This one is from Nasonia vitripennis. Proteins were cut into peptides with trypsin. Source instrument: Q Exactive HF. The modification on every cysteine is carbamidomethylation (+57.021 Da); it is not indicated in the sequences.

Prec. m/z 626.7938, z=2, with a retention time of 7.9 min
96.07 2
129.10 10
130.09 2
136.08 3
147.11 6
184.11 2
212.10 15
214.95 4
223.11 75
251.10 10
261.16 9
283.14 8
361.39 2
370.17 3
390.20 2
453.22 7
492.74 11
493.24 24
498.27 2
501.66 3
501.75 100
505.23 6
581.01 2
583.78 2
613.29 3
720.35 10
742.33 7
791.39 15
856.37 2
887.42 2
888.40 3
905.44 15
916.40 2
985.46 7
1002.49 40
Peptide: SYPNASKDENK, high, 99%
Molecular formula: C52H81N15O21; Mass error: -0.1 ppm; Bonds covered: 8 of 10; Protein match: Inosine-5'-monophosphate dehydrogenase (A0A7M7T9R4); Species: Nasonia vitripennis
Assignments:
| m/z | ion |
|---|---|
| 147.11 | y_1 |
| 261.16 | y_2 |
| 390.20 | y_3 |
| 505.23 | y_4 |
| 720.35 | y_6 |
| 791.39 | y_7 |
| 905.44 | y_8 |
| 453.22 | y_8++ |
| 1002.49 | y_9 |
| 501.75 | y_9++ |
| 251.10 | b_2 |
| 129.10 | y_1-H2O |
| 130.09 | y_1-NH3 |
| 887.42 | y_8-H2O |
| 888.40 | y_8-NH3 |
| 985.46 | y_9-NH3 |
| 492.74 | y_9-H2O++ |
| 493.24 | y_9-NH3++ |
| 223.11 | a_2 |
| 184.11 | PN-CO internal |
| 212.10 | PN internal |
| 283.14 | PNA internal |
| 370.17 | PNAS internal |
| 498.27 | PNASK internal |
| 136.08 | Y immonium |